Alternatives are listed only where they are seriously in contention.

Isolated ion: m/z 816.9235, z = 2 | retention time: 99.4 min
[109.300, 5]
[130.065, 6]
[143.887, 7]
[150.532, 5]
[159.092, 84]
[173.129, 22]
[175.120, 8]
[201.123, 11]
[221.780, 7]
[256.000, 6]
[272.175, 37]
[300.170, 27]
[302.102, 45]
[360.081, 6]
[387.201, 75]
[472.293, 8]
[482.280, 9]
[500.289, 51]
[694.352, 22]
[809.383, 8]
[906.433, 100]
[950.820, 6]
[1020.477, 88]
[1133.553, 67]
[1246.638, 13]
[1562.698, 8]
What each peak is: 175.120 y1 +R, 694.352 y6, 809.383 y7 +D, 906.433 y8 +P, 1020.477 y9 +N, 1133.553 y10 +L, 1246.638 y11 +I, 201.123 b2 +SI, 387.201 b3 +W, 500.289 b4 +I, 482.280 b4-H2O, 173.129 a2, 472.293 a4, 272.175 int. IW-CO, 300.170 int. IW, 159.092 W immonium
Candidate: SIWILNPDGEVAYR - 0.99
Modified residues: none; Precursor mass error: +1.0 ppm; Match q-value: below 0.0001; From protein: 2-Cys peroxiredoxin (BSQ49_00585, A0A3Q8CER3); Location: 128-141; Taxon: Liquorilactobacillus hordei; Order not fixed by the main ion series: S1-I2, G9-Y13

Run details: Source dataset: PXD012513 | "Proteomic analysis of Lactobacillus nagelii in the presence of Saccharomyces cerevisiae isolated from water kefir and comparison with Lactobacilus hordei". The sample: organism: Liquorilactobacillus hordei; strain: TMW 1.1822; material: whole culture cells; treatment: none (single culture); time: 10 hour; medium: water kefir medium. Cleaved with trypsin. Peptides were fragmented with HCD and the spectra were recorded on Q Exactive HF.